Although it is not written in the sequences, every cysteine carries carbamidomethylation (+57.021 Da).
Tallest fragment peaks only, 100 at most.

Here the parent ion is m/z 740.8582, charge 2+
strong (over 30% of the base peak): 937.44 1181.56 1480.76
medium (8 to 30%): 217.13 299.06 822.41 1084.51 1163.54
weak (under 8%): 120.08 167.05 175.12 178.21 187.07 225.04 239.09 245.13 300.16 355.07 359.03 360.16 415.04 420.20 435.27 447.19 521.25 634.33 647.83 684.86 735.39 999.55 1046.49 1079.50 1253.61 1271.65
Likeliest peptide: ADIPFDSTLTMNR [99%]
Chemical formula: C63H101N17O22S; Bonds covered: 10 of 12; Taxon: Trichoplusia ni; Order taken from the database: A1-D2, M11-N12
Fragment assignments:
y10	1181.56
y8	937.44
y9	1084.51
y7	822.41
int PF-CO	217.13
y10-H2O	1163.54
y4	521.25
int PFD	360.16
int PF	245.13
y5	634.33
y6	735.39
y1	175.12
y11^2	647.83
int PFDS	447.19
b3	300.16
b2	187.07
y3	420.20
immonium F	120.08

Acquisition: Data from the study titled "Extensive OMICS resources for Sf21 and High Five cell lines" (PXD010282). Species in the dataset: Spodoptera frugiperda and Trichoplusia ni. Sample conditions: strain: High Five; material: cells; extract: tryptic peptides, high pH reversed-phase prefractionated; method: MaxQuant Andromeda peak list, HCD FTMS. Enzyme used for proteolysis: trypsin. Processing: isotope clusters collapsed and converted to charge 1; other peaks left as measured.